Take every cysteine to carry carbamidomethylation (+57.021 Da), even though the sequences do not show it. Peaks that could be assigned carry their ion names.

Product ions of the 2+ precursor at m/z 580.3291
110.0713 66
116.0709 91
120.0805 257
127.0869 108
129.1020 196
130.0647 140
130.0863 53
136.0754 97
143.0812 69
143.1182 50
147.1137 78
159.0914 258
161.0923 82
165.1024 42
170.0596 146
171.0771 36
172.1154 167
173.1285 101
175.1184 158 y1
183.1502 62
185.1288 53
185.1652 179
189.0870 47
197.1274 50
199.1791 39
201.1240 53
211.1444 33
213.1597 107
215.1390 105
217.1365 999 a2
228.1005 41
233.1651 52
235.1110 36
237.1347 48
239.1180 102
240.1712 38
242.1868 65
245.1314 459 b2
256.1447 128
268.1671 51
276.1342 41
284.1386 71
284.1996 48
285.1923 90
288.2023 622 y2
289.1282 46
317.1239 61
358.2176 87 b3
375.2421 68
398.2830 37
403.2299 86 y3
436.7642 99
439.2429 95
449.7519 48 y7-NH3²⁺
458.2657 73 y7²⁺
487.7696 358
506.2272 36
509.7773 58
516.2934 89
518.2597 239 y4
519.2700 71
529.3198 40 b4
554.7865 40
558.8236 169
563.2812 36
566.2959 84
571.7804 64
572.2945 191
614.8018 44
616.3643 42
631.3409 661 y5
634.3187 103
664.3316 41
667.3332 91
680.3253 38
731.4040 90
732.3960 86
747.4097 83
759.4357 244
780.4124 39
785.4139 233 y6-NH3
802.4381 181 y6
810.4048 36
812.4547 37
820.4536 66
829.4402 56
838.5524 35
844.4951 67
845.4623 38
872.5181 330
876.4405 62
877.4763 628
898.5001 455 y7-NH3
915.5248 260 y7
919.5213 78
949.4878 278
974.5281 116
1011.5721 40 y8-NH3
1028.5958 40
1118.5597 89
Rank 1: MILK(carb)IDDIR
Posterior probability: 90%
Not ruled out: -
Error: +0.5 ppm
Matched intensity: 37%
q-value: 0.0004
From protein: T-complex protein 1 subunit epsilon (CCT5, P48643)
Location: 526-534
Organism: Homo sapiens
Observed mass: 1158.644 Da
Residues the ladder does not order: M1-I2

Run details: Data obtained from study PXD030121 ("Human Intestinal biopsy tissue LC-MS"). Species: Homo sapiens. The sample: material: colon biopsy tissue; clinical group: severe ulcerative colitis; treatment: none (no infliximab history). The proteins were cleaved with trypsin. The mass spectrometer used was Orbitrap Exploris 480, with HCD as the fragmentation method.